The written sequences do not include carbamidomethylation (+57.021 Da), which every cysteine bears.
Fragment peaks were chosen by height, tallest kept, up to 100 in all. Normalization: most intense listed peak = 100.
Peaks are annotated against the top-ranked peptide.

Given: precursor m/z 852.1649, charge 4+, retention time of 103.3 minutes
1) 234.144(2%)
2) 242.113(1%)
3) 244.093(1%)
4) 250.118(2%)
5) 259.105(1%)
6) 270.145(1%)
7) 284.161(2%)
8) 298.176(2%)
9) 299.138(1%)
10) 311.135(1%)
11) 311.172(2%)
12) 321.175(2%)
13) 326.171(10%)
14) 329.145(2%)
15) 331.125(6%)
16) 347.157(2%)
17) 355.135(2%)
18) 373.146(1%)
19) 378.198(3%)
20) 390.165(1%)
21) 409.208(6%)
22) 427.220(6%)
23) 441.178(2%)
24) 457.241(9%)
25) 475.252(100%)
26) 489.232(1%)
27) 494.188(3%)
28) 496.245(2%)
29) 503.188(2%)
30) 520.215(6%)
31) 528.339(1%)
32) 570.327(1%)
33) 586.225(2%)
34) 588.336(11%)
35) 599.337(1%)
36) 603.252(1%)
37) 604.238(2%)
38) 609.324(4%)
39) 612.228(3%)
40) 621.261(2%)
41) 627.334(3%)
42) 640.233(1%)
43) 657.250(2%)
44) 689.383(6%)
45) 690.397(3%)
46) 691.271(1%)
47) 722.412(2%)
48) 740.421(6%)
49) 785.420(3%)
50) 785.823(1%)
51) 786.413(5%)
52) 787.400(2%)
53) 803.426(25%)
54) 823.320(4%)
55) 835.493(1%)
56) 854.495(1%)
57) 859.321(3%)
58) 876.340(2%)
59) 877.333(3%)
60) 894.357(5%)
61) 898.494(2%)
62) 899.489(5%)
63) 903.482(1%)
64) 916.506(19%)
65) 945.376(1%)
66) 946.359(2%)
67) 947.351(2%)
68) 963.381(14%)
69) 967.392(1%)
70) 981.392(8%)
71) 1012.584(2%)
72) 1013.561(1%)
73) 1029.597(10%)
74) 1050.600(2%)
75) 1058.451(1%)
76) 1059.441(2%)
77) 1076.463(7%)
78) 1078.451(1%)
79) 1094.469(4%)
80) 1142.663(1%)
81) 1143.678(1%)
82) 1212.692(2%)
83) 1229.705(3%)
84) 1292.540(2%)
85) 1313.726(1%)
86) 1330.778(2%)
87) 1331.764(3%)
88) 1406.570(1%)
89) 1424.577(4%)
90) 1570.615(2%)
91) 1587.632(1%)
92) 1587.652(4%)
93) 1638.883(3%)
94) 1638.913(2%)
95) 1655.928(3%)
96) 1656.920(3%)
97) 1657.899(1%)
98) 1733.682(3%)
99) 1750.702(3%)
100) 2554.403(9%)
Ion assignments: y2 234.144; y3 321.175; y4 378.198; y5 475.252; y6 588.336; y7 689.383; y8 803.426; y9 916.506; y10 1029.597; y11 1142.663; y12 1229.705; y13 1330.778; y16 1655.928; b3 259.105; b4 373.146; b5 520.215; b6 621.261; b8 823.320; b9 894.357; b10 981.392; b11 1094.469; b14 1424.577; b15 1587.652; b16 1750.702; y5-H2O 457.241; y6-H2O 570.327; y8-H2O 785.420; y9-H2O 898.494; y9-NH3 899.489; y12-NH3 1212.692; y13-NH3 1313.726; y16-NH3 1638.883; b4-H2O 355.135; b5-NH3 503.188; b6-H2O 603.252; b6-NH3 604.238; b7-NH3 691.271; b9-H2O 876.340; b9-NH3 877.333; b10-H2O 963.381; b11-H2O 1076.463; b13-H2O 1292.540; b14-H2O 1406.570; b15-NH3 1570.615; b16-NH3 1733.682; int(PGS) 242.113; int(EN) 244.093; int(PEV) 326.171; int(PGSS) 329.145; int(SEN) 331.125; int(YPE) 390.165; int(PEVT) 427.220; int(NYY) 441.178; int(YPEV) 489.232; int(SENY) 494.188; int(PEVTSL) 627.334; y16 isotope 1656.920
What it could be: {"NGSNFTSDASISENYYPEVTSLLLNTIPGSSK": "firm, 99%"}
Mods: none
Calculated monoisotopic mass: 3404.6260 Da
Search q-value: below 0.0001
Protein's organism: Sordaria macrospora
Order not fixed by the main ion series: N1-S3, S7-D8, S12-N14, P17-V19, S31-K32

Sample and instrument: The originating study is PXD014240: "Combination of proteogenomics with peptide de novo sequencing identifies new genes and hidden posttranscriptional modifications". The sample analysed here came from Sordaria macrospora. Sample conditions: strain: R19027 (wild type); genotype: wild type; genome: PRJNA391581; material: mycelium; time: 7 days; medium: BMM liquid medium; method: trypsin digestion, pH 8. Enzyme: trypsin.